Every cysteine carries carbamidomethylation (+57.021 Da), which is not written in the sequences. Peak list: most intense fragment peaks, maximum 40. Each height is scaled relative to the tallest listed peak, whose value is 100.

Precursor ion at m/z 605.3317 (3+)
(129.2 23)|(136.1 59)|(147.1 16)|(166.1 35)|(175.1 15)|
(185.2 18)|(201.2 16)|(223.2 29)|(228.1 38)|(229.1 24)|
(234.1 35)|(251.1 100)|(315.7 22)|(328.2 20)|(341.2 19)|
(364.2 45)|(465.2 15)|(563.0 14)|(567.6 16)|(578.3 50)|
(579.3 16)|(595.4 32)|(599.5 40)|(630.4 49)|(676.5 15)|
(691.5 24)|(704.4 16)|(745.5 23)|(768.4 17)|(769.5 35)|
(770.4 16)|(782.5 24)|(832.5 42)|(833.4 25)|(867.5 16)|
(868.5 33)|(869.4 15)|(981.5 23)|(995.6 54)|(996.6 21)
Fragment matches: 129.2 is y1-H2O, 136.1 is immonium Y, 147.1 is y1, 223.2 is a2, 251.1 is b2, 315.7 is y5++, 364.2 is b3, 567.6 is y14+++, 578.3 is b5, 579.3 is b5 isotope, 599.5 is precursor-H2O+++, 630.4 is y5, 676.5 is y11++, 691.5 is b6, 745.5 is y6, 782.5 is y13++, 832.5 is y7, 833.4 is y7 isotope, 995.6 is y8, 996.6 is y8 isotope
First choice: LHLVDLQYSDVRLDK
Match probability: 99%
Formula: C81H132N22O25
Calculated mass: 1812.9734 Da
Bonds covered: 11 of 14
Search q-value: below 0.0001
Protein match: Pup deamidase/depupylase (dop, A0QZ49)
Measured neutral mass: 1812.973 Da

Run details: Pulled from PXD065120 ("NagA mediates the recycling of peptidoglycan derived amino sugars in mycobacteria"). Sampled organism(s): Mycolicibacterium smegmatis. Whole-cell proteomics of Mycobacterium smegmatis wild type and a nagA deletion mutant grown in 7H9 medium to mid-exponential phase. The study asks how loss of the GlcNAc-6-P deacetylase NagA changes cell wall related protein abundance. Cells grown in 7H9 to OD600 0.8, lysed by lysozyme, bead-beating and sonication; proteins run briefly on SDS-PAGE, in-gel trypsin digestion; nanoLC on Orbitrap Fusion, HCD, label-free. Conditions of this sample: material: whole cells; medium: Middlebrook 7H9; time: mid-exponential phase (OD600 0.8); genotype: nagA deletion mutant. Proteolysis was carried out with trypsin. Instrument used: Orbitrap Fusion. The fragment scans are low resolution (about ±0.5 m/z).